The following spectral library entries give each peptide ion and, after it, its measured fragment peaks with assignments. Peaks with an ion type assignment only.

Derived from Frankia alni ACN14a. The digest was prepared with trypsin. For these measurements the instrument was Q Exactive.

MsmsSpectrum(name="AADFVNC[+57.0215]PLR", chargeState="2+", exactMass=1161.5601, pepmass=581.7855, peaks={86.10: (3040, "Imm-L/I"), 88.04: (311, "Imm-D"), 112.09: (287, "Imm-R-NH3"), 115.09: (5161, "a2"), 120.08: (3750, "Imm-F"), 143.08: (5654, "b2"), 158.09: (410, "y1-NH3"), 175.12: (4548, "y1"), 183.15: (305, "internal PL-CO"), 187.07: (498, "internal AD"), 211.14: (341, "internal PL"), 219.15: (1244, "internal FV-CO"), 235.11: (3528, "internal DF-CO"), 247.14: (647, "internal FV"), 258.11: (7212, "b3"), 263.10: (1777, "internal DF"), 275.08: (325, "internal NC[+57.0215]"), 334.14: (792, "internal ADF"), 362.17: (500, "internal DFV"), 368.23: (1156, "y3-NH3"), 377.18: (1979, "a4"), 385.26: (2800, "y3"), 405.17: (952, "b4"), 433.21: (435, "internal ADFV"), 453.23: (1149, "y7^2+"), 504.25: (173, "b5"), 528.26: (353, "y4-NH3"), 545.29: (2495, "y4"), 642.30: (748, "y5-NH3"), 659.33: (10000, "y5"), 741.37: (327, "y6-NH3"), 758.40: (6216, "y6"), 905.46: (3379, "y7"), 1020.50: (3145, "y8")})
Match confidence: very high, 99%

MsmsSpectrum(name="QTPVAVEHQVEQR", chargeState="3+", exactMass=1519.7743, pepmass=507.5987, peaks={110.07: (6912, "Imm-H"), 112.09: (498, "Imm-R-NH3"), 143.12: (1283, "internal VA-CO"), 169.13: (9023, "internal PV-CO"), 171.11: (1426, "internal VA"), 175.12: (5817, "y1"), 197.13: (4600, "internal PV"), 202.12: (3068, "a2"), 212.10: (4764, "b2-H2O"), 213.09: (1573, "b2-NH3"), 230.11: (2636, "b2"), 249.10: (473, "internal EH-H2O"), 266.12: (832, "internal HQ"), 267.11: (917, "internal EH"), 268.17: (4374, "internal PVA"), 303.18: (5636, "y2"), 321.17: (1002, "y5-H2O^2+"), 367.23: (867, "internal PVAV"), 398.71: (4578, "y6^2+"), 408.23: (496, "b4-H2O"), 409.21: (1104, "b4-NH3"), 414.21: (904, "y3-H2O"), 426.23: (884, "b4"), 431.23: (3537, "y11^3+"), 432.22: (2597, "y3"), 454.22: (1571, "y7-H2O^2+"), 463.23: (1564, "y7^2+"), 479.26: (841, "b5-H2O"), 494.23: (766, "internal VEHQ"), 496.28: (1665, "internal PVAVE"), 501.59: (2494, "p-H2O^3+"), 512.76: (2955, "y8^2+"), 531.29: (4934, "y4"), 539.77: (1133, "y9-NH3^2+"), 548.28: (10000, "y9^2+"), 578.33: (814, "b6-H2O"), 597.82: (4494, "y10^2+"), 633.33: (1046, "internal PVAVEH"), 637.83: (1055, "y11-NH3^2+"), 642.33: (1068, "y5-NH3"), 646.34: (8306, "y11^2+"), 659.35: (6127, "y5"), 707.37: (1040, "b7-H2O"), 796.41: (5277, "y6"), 925.45: (4131, "y7"), 1024.52: (2084, "y8"), 1095.56: (3233, "y9"), 1194.62: (776, "y10")})
Match confidence: very high, 99%

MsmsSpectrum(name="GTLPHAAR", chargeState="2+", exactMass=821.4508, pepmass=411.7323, peaks={70.07: (2495, "Imm-P"), 74.06: (144, "Imm-T"), 86.10: (10000, "Imm-L/I"), 110.07: (2257, "Imm-H"), 112.09: (485, "Imm-R-NH3"), 115.09: (231, "internal AA-CO"), 129.11: (138, "Imm-R"), 131.08: (239, "a2"), 141.07: (405, "b2-H2O"), 143.08: (163, "internal AA"), 157.11: (182, "y1-H2O"), 158.09: (433, "y1-NH3"), 159.08: (865, "b2"), 175.12: (4448, "y1"), 207.12: (130, "internal PH-CO"), 209.10: (139, "internal HA"), 227.63: (2175, "y4^2+"), 235.12: (1068, "internal PH"), 246.16: (1046, "y2"), 254.15: (743, "b3-H2O"), 276.16: (4475, "y5^2+"), 317.19: (983, "y3"), 351.20: (139, "b4-H2O"), 402.73: (146, "p-H2O^2+"), 454.25: (1304, "y4"), 551.30: (4448, "y5")})
Match confidence: very high, 99%